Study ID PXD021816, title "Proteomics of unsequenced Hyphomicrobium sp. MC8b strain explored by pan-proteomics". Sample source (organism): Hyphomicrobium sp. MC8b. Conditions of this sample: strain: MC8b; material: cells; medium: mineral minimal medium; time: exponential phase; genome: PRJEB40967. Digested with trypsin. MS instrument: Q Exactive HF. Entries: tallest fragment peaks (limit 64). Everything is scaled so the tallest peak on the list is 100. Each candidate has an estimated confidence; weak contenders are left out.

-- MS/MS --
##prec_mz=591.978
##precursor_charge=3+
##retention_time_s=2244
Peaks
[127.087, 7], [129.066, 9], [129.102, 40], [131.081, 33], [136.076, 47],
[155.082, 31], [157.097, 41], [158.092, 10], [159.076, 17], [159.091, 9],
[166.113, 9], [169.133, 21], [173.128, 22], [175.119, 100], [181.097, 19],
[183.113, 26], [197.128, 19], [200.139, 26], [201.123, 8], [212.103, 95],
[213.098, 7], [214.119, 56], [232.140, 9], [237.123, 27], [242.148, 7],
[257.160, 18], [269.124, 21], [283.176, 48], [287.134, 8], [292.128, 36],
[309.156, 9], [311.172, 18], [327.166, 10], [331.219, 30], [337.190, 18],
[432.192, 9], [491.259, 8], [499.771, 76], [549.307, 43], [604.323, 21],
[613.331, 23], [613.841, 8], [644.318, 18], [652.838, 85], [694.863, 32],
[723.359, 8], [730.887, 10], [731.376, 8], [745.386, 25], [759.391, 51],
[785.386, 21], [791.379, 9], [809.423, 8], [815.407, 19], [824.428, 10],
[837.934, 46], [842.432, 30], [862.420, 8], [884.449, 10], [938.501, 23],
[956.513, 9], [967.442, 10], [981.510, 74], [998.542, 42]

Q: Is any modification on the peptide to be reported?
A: No, there is none to report.

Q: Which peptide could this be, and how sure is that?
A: VGGATYQVPVEVRNER
How sure: very strong
Other candidates: none in contention

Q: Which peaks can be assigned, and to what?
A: 175.119 y1; 337.190 y5++; 998.542 y8; 499.771 y8++; 549.307 y9++; 613.331 y10++; 694.863 y11++; 745.386 y12++; 809.423 y14++; 837.934 y15++; 157.097 b2; 214.119 b3; 158.092 y1-NH3; 287.134 y2-NH3; 785.386 y6-NH3; 884.449 y7-NH3; 981.510 y8-NH3; 491.259 y8-NH3++; 604.323 y10-H2O++; 129.102 a2; 129.066 internal GA; 169.133 internal VP-CO; 197.128 internal VP; 292.128 internal YQ; 136.076 imm Y

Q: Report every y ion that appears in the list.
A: y1, y5, y8, y9, y10, y11, y12, y14 and y15.

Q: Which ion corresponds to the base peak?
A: m/z 175.119 is due to y1, that is, the last residue (R), charge 1+.